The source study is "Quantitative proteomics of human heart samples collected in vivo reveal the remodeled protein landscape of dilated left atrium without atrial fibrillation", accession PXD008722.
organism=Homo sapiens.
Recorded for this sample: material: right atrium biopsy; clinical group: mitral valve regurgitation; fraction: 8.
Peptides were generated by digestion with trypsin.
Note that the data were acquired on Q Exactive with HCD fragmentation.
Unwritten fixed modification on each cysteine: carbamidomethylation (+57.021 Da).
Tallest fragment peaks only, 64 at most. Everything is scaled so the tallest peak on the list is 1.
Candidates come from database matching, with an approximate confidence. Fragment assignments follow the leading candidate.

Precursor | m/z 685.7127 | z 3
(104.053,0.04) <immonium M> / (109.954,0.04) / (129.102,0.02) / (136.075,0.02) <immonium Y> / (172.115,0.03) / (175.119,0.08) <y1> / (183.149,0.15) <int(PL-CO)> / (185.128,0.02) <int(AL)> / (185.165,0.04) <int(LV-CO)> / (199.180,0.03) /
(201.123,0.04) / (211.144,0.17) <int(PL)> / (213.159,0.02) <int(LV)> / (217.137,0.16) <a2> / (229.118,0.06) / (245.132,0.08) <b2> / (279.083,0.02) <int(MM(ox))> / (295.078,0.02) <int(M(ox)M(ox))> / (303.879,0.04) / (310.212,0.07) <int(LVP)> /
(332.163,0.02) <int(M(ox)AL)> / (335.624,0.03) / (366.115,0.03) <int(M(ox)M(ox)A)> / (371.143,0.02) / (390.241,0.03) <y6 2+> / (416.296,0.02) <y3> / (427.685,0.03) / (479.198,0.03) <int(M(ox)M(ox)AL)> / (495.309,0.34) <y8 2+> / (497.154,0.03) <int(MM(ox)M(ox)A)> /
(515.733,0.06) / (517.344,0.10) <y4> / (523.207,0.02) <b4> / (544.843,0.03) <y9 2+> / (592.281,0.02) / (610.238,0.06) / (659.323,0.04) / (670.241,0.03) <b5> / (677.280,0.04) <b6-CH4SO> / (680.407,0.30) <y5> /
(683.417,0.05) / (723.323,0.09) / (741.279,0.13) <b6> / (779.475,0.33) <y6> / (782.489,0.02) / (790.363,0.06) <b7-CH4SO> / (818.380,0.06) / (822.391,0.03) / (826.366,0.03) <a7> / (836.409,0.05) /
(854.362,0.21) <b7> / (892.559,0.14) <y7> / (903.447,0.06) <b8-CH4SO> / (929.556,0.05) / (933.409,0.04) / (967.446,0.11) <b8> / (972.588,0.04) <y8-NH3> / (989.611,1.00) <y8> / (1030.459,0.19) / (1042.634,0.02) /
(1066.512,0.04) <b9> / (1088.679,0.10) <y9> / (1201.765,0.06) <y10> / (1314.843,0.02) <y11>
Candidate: MLMM(ox)M(ox)ALLVPLVYTIKR (prob. 0.55); alternatively MLM(ox)MM(ox)ALLVPLVYTIKR (prob. 0.35)
Organism: Homo sapiens